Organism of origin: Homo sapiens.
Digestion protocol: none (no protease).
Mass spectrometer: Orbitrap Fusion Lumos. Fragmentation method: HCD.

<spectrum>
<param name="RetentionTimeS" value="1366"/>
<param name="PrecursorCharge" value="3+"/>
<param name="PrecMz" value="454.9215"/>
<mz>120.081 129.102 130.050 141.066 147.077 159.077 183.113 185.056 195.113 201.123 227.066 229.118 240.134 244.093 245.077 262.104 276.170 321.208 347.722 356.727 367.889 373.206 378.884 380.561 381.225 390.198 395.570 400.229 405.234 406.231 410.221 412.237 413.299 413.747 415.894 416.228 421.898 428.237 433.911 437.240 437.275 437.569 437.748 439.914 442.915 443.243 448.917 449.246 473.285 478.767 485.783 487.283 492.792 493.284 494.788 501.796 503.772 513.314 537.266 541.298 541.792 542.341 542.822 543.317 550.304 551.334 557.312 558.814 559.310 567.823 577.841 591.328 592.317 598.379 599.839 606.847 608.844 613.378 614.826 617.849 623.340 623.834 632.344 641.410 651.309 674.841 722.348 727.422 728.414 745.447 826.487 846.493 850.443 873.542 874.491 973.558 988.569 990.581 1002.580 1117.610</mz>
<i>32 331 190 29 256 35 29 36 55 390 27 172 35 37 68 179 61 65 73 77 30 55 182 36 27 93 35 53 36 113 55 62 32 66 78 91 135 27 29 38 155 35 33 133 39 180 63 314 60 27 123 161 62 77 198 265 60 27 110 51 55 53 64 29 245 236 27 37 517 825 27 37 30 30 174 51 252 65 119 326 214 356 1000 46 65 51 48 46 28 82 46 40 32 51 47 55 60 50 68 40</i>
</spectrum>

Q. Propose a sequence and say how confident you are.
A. VEKRKANFKDQ
ID confidence: very strong, 99%

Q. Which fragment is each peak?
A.
147.077 y1
262.104 y2
390.198 y3
537.266 y4
651.309 y5
722.348 y6
850.443 y7
503.772 y8++
567.823 y9++
378.884 y9+++
632.344 y10++
421.898 y10+++
229.118 b2
513.314 b4
641.410 b5
321.208 b5++
356.727 b6++
826.487 b7
413.747 b7++
973.558 b8
487.283 b8++
551.334 b9++
608.844 b10++
130.050 y1-NH3
244.093 y2-H2O
245.077 y2-NH3
1117.610 y9-NH3
558.814 y9-H2O++
559.310 y9-NH3++
623.340 y10-H2O++
623.834 y10-NH3++
347.722 b6-H2O++
405.234 b7-NH3++
478.767 b8-NH3++
542.822 b9-NH3++
599.839 b10-H2O++
201.123 a2
448.917 precursor-H2O+++
449.246 precursor-NH3+++
276.170 int FK
413.299 int KRK
542.341 int EKRK
120.081 imm F